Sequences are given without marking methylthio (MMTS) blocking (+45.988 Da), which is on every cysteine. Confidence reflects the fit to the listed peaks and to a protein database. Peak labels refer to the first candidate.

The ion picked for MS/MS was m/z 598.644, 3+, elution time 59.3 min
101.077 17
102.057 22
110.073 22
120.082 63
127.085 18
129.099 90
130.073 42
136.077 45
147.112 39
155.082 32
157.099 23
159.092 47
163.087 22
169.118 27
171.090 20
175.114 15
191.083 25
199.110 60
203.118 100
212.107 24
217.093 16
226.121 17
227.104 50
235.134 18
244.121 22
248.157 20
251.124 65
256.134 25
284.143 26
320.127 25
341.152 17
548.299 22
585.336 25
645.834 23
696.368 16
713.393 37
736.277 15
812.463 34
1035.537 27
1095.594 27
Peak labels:
  110.073 imm(H)
  147.112 y1
  157.099 b2
  159.092 imm(W)
  248.157 y2
  548.299 y9 2+
  585.336 y5
  696.368 y6-NH3
  713.393 y6
  812.463 y7
  1095.594 y9
Rank 1: VGPNETTPWVQSHITK
Conf.: 0.90
Mods: none
Theoretical neutral mass: 1792.9108 Da
Bonds covered: 7 of 15

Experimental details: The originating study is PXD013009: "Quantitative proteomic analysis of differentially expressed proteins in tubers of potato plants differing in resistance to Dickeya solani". The sample material stems from Solanum tuberosum. Sample conditions: material: tuber tissue. Enzyme: trypsin. Acquisition was done on Q Exactive.